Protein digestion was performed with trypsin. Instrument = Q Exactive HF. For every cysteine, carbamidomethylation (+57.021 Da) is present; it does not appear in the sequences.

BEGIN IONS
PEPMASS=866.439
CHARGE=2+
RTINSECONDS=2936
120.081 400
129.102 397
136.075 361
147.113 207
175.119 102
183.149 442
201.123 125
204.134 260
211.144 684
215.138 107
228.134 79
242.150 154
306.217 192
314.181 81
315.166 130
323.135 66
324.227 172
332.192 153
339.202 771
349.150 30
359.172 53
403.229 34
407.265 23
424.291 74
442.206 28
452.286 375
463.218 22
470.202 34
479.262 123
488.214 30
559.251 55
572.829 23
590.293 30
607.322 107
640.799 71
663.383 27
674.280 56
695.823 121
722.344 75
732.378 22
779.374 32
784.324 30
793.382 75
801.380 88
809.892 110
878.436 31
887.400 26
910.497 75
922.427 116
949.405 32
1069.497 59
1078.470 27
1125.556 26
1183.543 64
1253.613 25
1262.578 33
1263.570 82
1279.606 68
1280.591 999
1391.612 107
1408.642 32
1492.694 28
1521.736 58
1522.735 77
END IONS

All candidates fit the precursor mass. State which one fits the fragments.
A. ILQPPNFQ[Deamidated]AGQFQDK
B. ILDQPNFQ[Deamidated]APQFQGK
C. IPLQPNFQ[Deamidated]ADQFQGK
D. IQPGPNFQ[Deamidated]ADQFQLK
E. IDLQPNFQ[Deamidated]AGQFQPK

The answer is C. b and y ions that find a matching peak: 11 for A, 8 for B, 21 for C, 8 for D and 2 for E.

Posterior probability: 0.99
Ions assigned: imm(F) 120.081, y1-H2O 129.102, y1 147.113, a2 183.149, y2 204.134, b2 211.144, int LQ 242.150, b3-H2O 306.217, y3-H2O 314.181, y3-NH3 315.166, b3 324.227, y3 332.192, int PLQ 339.202, int PNF 359.172, a4 424.291, b4 452.286, y4 479.262, int PNFQ[Deamidated] 488.214, int PNFQ[Deamidated]A 559.251, y5-NH3 590.293, y5 607.322, y11^2 640.799, b6 663.383, int PNFQ[Deamidated]AD 674.280, y12-H2O^2 695.823, y6 722.344, y7 793.382, y14-NH3^2 801.380, y14^2 809.892, y8 922.427, y9 1069.497, b10 1125.556, y10 1183.543, b11 1253.613, y11-H2O 1262.578, y11-NH3 1263.570, y11 1280.591, y12-NH3 1391.612, y12 1408.642, y13 1521.736, y13 M+1 1522.735